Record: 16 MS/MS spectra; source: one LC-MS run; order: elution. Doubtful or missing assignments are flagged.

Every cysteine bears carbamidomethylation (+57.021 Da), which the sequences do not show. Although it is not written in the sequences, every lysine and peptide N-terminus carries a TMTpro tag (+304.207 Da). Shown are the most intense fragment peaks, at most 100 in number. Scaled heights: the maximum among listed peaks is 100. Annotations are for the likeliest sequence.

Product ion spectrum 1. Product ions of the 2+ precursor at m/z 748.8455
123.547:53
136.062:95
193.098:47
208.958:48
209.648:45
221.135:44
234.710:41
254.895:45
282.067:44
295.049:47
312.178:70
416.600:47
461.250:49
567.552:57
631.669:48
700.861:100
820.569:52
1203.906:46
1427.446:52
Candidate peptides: unknown

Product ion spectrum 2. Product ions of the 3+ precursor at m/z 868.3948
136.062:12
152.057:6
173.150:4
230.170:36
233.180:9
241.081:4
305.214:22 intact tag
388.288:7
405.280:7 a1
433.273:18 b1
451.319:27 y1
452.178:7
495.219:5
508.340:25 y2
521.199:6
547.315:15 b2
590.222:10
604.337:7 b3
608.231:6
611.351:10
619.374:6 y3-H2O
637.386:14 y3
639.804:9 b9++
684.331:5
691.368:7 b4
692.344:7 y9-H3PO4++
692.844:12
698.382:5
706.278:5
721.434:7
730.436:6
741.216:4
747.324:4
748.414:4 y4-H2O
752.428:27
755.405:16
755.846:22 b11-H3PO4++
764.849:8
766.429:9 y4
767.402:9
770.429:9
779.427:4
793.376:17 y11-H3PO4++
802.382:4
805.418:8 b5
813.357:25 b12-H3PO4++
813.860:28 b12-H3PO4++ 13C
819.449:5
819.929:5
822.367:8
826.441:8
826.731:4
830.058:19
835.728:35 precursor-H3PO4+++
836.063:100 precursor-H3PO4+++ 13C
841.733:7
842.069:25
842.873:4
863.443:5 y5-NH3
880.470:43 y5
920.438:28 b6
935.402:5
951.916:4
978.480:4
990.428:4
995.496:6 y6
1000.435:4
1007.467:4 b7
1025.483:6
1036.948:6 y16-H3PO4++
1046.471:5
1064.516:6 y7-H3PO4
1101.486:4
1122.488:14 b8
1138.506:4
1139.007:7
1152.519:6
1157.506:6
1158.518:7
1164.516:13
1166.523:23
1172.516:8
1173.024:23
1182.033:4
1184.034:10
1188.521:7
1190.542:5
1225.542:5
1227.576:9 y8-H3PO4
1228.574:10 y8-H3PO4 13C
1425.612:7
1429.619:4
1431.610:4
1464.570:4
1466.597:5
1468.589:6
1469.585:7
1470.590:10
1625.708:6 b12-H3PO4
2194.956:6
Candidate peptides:
* QNGSNDSDRYS[+79.9663]DNEEGK - fairly high, 90%
Chemical formula: C89[13C]14H162N27[15N]4O45P; Order not shown by the fragments: Y10-S11

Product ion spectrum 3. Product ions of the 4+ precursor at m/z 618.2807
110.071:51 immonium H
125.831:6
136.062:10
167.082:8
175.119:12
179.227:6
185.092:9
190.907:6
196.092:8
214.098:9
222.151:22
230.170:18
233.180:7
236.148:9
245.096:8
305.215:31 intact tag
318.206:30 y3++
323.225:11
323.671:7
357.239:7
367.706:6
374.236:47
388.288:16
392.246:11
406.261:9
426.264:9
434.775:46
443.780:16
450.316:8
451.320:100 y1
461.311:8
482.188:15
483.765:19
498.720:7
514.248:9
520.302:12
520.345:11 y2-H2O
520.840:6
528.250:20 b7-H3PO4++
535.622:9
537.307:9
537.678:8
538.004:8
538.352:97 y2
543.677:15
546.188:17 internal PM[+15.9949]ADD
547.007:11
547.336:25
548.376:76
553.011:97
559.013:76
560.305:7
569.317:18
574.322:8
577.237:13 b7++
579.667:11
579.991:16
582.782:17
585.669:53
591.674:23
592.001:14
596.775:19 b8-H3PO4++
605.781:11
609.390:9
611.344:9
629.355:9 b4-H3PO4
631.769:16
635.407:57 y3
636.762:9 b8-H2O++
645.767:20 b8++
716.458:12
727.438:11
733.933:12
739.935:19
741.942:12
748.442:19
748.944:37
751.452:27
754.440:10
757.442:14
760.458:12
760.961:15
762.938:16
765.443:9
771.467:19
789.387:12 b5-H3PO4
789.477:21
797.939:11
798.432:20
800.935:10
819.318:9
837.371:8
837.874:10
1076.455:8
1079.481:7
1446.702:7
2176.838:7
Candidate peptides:
* S[+79.9663]PASCHEHPM[+15.9949]ADDPSK - medium, 80%
* SPAS[+79.9663]CHEHPM[+15.9949]ADDPSK - very low, 20%
Too few site-determining ions to place the modification firmly.

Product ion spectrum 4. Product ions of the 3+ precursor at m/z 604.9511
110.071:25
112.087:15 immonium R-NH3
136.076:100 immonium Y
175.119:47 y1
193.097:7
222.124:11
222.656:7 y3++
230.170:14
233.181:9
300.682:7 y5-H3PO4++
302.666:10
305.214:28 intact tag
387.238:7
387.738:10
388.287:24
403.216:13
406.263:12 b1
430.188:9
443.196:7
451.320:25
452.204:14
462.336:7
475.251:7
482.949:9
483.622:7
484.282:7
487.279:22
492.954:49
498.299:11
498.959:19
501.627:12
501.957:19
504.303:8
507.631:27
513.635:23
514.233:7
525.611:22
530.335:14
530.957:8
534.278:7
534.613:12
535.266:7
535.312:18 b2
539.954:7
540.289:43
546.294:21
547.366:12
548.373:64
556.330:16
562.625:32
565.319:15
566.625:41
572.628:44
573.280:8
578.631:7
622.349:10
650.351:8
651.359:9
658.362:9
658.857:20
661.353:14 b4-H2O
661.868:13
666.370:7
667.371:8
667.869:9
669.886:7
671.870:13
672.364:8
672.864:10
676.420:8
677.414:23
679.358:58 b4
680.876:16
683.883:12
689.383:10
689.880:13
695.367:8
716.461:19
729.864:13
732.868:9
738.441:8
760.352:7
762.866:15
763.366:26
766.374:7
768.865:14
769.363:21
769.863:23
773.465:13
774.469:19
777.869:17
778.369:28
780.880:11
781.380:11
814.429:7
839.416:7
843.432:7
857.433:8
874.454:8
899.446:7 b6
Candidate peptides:
* TESGYGSESS[+79.9663]LRR - low, 55%
* TESGYGSES[+79.9663]SLRR - very low, 35%
Too few site-determining ions to place the modification firmly.

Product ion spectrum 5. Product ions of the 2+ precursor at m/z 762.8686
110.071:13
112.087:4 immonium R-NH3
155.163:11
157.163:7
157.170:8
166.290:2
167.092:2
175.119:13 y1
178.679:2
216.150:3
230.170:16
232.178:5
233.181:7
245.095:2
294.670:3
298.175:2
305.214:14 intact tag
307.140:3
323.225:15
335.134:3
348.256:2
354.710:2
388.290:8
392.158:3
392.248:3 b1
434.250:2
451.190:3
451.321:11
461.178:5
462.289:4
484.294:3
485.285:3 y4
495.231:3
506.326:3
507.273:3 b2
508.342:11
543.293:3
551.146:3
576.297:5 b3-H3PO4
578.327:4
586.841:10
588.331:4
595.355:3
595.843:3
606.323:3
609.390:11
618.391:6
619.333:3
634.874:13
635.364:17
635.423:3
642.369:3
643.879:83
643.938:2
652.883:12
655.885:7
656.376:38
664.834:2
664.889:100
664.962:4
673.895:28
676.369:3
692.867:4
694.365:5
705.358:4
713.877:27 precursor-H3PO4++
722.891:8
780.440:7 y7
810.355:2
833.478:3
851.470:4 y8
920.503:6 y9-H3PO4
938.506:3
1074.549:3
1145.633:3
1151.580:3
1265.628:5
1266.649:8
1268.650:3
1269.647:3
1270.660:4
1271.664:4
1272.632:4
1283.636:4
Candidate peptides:
* SDS[+79.9663]APPTPVNR - low, 55%

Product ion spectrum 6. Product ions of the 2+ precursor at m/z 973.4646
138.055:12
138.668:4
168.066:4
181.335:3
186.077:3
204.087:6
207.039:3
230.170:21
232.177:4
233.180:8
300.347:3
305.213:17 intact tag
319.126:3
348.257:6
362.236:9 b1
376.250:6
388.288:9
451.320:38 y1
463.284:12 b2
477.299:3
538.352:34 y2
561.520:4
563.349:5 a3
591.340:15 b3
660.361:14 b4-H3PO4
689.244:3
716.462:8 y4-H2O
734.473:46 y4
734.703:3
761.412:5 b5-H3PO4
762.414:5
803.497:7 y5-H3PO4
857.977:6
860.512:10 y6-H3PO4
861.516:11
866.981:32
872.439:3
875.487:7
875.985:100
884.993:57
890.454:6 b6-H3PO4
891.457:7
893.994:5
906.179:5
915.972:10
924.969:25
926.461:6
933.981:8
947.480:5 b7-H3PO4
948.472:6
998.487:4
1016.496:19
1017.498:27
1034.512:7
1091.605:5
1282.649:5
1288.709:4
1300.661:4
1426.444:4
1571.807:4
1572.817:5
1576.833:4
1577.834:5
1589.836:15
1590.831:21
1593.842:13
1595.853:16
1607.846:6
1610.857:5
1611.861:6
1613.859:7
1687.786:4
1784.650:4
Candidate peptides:
* GTQS[+79.9663]TEGS[+79.9663]PVSK - medium, 70%
* GTQST[+79.9663]EGS[+79.9663]PVSK - very low, 30%
Too few site-determining ions to place the modification firmly.

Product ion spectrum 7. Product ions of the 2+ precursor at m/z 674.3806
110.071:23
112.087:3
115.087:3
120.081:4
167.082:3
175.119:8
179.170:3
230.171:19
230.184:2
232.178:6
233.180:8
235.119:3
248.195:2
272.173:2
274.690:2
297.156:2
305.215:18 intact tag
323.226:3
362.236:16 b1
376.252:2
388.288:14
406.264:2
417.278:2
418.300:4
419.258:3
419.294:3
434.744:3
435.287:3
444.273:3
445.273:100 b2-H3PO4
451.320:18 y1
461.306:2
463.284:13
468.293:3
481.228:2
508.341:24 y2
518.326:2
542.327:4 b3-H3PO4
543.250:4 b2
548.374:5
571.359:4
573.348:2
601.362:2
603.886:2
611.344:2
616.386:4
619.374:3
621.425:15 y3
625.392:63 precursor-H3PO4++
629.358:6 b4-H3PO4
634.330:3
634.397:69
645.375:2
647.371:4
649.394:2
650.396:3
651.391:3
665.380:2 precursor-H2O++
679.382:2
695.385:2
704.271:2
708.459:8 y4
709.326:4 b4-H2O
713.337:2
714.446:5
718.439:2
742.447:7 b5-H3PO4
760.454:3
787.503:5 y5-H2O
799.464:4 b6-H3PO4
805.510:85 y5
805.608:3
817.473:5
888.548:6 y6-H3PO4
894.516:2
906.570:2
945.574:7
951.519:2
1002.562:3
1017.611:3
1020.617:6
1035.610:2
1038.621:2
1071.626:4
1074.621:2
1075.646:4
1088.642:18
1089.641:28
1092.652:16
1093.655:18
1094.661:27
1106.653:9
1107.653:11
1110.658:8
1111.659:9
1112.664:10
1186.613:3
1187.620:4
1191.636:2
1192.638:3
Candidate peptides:
* GT[+79.9663]PSLGK - fairly high, 95%
Chemical formula: C44[13C]14H101N10[15N]4O19P; Order not shown by the fragments: none

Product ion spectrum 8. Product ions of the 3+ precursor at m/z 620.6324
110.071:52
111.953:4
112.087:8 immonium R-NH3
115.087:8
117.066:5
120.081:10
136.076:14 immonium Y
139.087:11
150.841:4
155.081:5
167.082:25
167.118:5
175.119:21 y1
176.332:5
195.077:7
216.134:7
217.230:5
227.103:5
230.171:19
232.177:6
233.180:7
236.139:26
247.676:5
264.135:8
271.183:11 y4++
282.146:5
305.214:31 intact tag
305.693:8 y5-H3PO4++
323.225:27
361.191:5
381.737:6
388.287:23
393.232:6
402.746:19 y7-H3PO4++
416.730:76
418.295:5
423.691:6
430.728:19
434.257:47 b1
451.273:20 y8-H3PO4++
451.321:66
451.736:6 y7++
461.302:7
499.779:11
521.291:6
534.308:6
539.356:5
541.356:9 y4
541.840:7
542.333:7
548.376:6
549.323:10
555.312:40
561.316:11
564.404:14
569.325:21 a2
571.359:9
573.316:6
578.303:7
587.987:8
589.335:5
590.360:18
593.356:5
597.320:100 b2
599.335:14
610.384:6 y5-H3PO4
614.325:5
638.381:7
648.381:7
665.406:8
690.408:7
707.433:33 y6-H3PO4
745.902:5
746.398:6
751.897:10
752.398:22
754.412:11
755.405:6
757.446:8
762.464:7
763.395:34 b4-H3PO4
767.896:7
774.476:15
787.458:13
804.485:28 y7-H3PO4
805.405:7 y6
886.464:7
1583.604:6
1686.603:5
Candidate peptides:
* EYPS[+79.9663]PPPS[+79.9663]PLRR - fairly high, 95%
Chemical formula: C71[13C]7H125N19[15N]2O27P2; Order not shown by the fragments: P3-P5, P7-S8, P9-R11

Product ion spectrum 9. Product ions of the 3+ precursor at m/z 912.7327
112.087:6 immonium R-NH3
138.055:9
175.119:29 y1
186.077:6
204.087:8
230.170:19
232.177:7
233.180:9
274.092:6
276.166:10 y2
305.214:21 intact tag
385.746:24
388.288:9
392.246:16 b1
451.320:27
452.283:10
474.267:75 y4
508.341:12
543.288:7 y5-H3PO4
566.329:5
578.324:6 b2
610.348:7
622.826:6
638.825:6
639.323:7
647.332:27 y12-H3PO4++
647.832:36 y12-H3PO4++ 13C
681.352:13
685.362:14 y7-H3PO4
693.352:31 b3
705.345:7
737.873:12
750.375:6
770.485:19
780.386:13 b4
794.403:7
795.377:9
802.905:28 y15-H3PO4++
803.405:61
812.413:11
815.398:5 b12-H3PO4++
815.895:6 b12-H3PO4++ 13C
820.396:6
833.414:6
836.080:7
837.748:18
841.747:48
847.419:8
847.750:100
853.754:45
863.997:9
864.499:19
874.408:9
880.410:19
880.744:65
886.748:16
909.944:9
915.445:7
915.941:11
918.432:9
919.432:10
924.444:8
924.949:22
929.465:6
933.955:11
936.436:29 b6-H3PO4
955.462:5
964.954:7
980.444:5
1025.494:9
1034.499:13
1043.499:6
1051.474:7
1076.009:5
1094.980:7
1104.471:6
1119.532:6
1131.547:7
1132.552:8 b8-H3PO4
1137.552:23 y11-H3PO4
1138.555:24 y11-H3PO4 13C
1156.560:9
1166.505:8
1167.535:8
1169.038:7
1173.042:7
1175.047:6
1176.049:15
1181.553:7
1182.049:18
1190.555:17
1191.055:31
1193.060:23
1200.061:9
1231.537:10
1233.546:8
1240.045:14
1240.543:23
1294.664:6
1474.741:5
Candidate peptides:
* SWDSSS[+79.9663]PVDRPEPEAAS[+79.9663]PTTR - medium, 75%
* SWDSS[+79.9663]SPVDRPEPEAAS[+79.9663]PTTR - very low, 20%
Too few site-determining ions to place the modification firmly.

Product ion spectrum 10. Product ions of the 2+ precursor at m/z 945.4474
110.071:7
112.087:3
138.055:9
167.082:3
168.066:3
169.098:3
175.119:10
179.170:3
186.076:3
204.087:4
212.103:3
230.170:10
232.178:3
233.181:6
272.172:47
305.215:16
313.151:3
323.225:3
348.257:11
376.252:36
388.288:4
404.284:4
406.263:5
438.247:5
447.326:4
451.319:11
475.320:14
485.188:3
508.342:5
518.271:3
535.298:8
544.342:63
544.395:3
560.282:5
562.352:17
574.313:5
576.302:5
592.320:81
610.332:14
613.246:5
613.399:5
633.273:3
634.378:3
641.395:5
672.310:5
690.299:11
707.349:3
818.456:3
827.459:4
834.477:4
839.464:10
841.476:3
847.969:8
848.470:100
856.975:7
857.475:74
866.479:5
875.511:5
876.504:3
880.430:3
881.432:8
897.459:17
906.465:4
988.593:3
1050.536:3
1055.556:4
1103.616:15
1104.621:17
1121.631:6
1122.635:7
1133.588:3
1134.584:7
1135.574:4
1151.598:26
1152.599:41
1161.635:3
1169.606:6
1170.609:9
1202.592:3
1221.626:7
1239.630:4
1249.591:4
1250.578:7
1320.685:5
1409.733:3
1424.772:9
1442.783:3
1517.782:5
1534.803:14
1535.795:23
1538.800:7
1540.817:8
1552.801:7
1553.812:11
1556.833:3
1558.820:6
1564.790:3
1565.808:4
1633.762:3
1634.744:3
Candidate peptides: no reliable match

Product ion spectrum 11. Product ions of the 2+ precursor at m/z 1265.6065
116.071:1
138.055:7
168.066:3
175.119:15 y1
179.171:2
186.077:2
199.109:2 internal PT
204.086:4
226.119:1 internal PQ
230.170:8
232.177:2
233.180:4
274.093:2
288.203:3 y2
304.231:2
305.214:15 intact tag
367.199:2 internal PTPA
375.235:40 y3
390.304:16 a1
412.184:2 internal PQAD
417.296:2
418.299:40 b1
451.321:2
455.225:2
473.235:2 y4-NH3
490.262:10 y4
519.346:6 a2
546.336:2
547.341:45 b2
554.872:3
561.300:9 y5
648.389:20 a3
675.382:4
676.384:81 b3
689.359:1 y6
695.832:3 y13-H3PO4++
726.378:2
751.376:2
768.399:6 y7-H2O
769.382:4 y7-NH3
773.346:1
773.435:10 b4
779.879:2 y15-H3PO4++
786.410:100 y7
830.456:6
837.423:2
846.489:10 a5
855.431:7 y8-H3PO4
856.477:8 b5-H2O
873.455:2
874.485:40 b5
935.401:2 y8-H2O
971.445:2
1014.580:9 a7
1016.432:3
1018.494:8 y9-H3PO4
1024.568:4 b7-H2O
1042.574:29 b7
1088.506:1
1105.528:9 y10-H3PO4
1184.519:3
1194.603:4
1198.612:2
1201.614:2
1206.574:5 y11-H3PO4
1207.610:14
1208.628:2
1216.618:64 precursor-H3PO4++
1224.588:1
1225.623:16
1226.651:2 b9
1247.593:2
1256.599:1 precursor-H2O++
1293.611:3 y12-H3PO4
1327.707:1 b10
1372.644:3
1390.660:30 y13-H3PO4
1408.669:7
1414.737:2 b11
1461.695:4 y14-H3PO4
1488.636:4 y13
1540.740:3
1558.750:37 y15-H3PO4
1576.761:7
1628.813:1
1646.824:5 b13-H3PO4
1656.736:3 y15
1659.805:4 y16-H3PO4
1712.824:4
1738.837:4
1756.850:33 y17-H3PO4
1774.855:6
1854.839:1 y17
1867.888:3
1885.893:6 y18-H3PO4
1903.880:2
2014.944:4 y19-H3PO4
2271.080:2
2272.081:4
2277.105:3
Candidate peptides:
* LEEPTPAPSTSYS[+79.9663]PQADSLR - high, 99%
Chemical formula: C100[13C]7H170N25[15N]2O41P; Order not shown by the fragments: P6-A7, P8-S9, Y12-S13

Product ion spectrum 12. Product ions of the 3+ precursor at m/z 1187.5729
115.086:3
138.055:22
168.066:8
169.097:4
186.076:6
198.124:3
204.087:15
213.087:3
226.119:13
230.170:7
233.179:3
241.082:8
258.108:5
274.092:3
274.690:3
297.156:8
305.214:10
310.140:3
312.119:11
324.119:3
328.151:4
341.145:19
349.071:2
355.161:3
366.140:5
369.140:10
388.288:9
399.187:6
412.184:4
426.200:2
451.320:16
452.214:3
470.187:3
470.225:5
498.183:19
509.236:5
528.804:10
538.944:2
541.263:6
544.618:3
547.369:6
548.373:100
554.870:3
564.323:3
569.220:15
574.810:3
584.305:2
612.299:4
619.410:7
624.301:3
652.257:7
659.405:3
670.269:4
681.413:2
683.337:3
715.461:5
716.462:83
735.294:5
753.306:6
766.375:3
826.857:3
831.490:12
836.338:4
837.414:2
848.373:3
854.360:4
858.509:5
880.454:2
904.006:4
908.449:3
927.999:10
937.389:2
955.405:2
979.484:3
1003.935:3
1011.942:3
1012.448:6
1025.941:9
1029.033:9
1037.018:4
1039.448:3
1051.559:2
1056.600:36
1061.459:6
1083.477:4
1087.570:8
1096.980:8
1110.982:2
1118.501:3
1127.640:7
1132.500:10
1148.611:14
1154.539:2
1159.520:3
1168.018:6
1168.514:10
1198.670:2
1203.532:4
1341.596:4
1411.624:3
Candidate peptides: no reliable match

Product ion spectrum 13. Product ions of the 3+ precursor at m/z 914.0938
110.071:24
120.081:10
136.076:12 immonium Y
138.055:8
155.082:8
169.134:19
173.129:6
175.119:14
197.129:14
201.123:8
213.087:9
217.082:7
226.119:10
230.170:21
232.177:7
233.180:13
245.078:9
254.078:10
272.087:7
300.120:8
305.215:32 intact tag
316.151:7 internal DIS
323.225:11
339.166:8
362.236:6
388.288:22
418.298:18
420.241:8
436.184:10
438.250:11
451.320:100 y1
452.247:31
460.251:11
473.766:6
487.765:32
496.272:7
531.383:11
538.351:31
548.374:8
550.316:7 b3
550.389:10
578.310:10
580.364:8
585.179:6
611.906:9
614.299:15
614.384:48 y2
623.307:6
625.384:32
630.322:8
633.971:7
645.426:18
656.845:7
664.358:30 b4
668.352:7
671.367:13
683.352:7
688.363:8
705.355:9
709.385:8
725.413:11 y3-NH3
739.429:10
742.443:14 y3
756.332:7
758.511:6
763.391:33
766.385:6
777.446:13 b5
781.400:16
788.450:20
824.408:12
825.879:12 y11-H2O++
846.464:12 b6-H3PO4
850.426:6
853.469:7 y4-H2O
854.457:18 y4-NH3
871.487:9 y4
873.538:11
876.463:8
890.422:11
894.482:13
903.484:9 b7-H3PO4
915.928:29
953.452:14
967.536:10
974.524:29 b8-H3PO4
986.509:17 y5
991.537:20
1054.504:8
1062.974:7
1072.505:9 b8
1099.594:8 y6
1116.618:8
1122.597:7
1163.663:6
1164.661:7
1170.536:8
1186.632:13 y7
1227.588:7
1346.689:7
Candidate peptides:
* TGSNIS[+79.9663]GASS[+79.9663]DISLDEQYK - low, 60%
* TGSNIS[+79.9663]GAS[+79.9663]SDISLDEQYK - very low, 30%
Too few site-determining ions to place the modification firmly.

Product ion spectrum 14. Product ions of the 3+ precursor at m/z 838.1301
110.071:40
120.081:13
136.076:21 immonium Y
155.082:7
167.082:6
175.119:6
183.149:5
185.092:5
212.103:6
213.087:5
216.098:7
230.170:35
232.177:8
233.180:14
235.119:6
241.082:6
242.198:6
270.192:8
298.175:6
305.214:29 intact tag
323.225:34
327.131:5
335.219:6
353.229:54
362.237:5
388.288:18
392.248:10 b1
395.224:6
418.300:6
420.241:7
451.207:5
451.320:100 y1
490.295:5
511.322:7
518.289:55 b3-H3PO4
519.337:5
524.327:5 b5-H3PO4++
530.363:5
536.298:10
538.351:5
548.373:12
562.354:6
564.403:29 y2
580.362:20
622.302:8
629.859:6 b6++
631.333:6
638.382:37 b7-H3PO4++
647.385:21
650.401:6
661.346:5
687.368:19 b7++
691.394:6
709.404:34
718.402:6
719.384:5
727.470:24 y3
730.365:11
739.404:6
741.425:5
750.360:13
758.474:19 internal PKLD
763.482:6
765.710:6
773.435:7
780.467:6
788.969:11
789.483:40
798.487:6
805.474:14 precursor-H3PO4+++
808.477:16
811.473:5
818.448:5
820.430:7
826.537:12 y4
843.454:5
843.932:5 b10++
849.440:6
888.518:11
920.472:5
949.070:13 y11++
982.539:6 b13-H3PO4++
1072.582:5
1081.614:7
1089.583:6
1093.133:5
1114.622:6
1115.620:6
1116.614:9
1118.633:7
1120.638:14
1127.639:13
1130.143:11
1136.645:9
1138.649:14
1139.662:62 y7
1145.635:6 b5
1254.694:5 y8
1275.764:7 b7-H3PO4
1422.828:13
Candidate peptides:
* SGS[+79.9663]PKLDPSEVYLK - fairly high, 90%
Chemical formula: C92[13C]21H186N19[15N]6O35P; Order not shown by the fragments: G2-S3, P4-K5, P8-E10

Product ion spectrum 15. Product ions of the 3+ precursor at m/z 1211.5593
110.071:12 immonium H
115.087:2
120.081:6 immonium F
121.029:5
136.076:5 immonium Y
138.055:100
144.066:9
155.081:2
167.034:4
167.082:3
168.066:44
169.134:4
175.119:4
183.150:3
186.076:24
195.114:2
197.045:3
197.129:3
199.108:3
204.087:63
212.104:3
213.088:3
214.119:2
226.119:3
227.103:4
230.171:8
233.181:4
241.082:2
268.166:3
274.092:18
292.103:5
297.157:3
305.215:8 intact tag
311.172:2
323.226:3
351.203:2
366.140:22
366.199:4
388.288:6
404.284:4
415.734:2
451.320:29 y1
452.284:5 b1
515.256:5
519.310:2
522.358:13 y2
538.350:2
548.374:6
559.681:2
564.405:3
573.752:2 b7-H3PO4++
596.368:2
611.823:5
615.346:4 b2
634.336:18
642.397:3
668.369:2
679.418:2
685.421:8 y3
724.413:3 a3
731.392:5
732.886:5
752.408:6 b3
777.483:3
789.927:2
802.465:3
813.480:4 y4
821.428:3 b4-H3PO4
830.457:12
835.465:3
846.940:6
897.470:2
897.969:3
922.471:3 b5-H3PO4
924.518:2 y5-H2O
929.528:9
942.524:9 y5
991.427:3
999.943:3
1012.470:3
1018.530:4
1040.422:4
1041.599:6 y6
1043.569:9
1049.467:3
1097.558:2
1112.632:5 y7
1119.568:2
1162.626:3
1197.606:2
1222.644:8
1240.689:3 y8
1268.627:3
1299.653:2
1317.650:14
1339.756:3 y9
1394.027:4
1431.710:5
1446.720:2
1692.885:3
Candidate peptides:
* FYHS[+79.9663]TGS[+79.9663]LNGYGCGDNVVQAVEQYAK - low, 55%
* FYHST[+79.9663]GS[+79.9663]LNGYGCGDNVVQAVEQYAK - very low, 20%
* FYHS[+79.9663]T[+79.9663]GSLNGYGCGDNVVQAVEQYAK - very low, 5%
Too few site-determining ions to place the modification firmly.

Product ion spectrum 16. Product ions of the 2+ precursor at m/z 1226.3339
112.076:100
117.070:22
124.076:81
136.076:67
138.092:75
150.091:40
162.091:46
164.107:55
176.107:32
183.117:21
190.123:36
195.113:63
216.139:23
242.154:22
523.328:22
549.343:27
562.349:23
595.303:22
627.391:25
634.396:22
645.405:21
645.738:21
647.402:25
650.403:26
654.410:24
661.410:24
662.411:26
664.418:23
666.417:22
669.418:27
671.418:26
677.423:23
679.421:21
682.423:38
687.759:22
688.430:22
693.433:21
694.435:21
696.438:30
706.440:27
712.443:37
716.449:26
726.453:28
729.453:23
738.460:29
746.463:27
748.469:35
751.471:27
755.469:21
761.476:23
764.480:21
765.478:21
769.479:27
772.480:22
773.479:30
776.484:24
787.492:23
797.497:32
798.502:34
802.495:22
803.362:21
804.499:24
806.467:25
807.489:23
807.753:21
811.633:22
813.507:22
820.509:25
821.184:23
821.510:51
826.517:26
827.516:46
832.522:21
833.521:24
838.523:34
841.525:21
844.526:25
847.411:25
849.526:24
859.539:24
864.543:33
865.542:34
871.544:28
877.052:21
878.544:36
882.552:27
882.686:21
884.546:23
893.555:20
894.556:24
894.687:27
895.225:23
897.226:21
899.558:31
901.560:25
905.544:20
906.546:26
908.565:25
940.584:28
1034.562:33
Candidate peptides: none found

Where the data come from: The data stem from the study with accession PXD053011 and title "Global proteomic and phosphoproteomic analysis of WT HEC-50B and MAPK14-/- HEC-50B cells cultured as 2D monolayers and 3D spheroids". Derived from Homo sapiens. Recorded for this sample: strain: HEC-50B; material: cells; time: 12 days culture; extract: phosphopeptides (Fe-NTA enrichment); mixed conditions: wild type and MAPK14 knockout, 2D monolayer and 3D spheroid; fraction: 4. Protease for the digest: trypsin. MS2 spectra: HCD, acquired on Orbitrap Exploris 480.